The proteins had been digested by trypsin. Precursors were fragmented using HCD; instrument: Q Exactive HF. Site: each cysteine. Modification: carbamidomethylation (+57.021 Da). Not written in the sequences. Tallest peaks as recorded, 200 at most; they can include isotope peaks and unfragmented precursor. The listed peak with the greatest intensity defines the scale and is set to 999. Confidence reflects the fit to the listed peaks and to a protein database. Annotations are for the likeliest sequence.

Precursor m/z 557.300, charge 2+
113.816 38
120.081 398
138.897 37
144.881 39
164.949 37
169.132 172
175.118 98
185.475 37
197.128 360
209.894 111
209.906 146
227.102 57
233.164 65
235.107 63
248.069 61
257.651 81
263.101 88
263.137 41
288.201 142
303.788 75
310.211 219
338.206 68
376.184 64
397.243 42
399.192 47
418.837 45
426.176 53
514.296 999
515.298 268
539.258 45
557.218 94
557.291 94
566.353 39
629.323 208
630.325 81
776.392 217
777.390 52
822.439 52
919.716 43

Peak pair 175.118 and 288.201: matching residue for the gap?
For a gap of 113.083, the match is leucine or isoleucine (L/I), with residue mass 113.084.

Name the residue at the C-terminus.
Arginine [R].

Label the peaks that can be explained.
120.08 = F immonium, 175.12 = y(1), 197.13 = a(2), 227.10 = int PE, 235.11 = int FD-CO, 257.65 = y(4)++, 263.10 = int FD, 288.20 = y(2), 310.21 = a(3), 338.21 = b(3), 376.18 = int IFD, 514.30 = y(4), 515.30 = y(4) M+1, 629.32 = y(5), 630.33 = y(5) M+1, 776.39 = y(6), 777.39 = y(6) M+1

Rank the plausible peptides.
[-17.0265]-QLIFDPEIR
Conf.: 99%

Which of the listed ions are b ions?
b3.

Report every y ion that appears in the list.
y1, y2, y4, y5 and y6.